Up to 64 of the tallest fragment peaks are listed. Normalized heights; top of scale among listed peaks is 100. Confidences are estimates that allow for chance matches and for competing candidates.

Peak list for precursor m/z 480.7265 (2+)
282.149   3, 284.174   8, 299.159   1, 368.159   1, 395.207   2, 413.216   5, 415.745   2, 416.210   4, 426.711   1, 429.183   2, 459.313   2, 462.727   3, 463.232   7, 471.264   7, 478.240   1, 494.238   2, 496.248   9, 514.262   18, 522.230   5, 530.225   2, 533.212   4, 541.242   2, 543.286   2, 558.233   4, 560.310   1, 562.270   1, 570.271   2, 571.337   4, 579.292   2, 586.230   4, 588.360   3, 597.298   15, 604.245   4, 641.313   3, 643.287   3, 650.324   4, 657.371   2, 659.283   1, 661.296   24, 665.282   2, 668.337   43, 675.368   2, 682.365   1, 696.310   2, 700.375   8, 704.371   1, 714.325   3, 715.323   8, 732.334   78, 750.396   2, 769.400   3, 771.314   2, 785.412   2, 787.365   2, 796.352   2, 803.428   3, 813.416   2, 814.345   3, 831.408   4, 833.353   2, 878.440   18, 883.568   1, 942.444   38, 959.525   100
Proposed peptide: EVAM[+15.9949]TEHK, 0.99
Elemental formula: C39H65N11O15S; Precursor mass error: +0.2 ppm; Matched intensity: 47%; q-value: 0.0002; Source protein: Sodium/potassium-transporting ATPase subunit alpha-3 (Atp1a3, Q6PIC6); Residues: 28-35
Explained peaks: y2 +HK at 284.174; y3 +E at 413.216; y4 +T at 514.262; y5 +M[+15.9949] at 661.296; y6 +A at 732.334; y7 +V at 831.408; y7^2+ at 416.210; b7 at 814.345; y3-18 at 395.207; y4-18 at 496.248; y5-64 at 597.298; y5-18 at 643.287; y6-64 at 668.337; y6-18 at 714.325; y6-17 at 715.323; b3-18 at 282.149; b4-18 at 429.183; b5-18 at 530.225; b6-18 at 659.283; internal TEH at 368.159

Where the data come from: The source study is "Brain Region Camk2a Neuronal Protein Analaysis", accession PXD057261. Species: Mus musculus. Brain tissue sonicated in urea/SDS lysis buffer, lipid and nucleic acid removal, pre-clearing, enrichment of azide-labelled proteins on DBCO agarose beads, digestion, desalting; nanoElute C18 25 cm, 32 min gradient, timsTOF Pro DDA-PASEF. Recorded for this sample: extract: BONCAT-labelled protein enrichment (DBCO beads). The proteins underwent trypsin digestion. What were the spectra measured on? timsTOF Pro.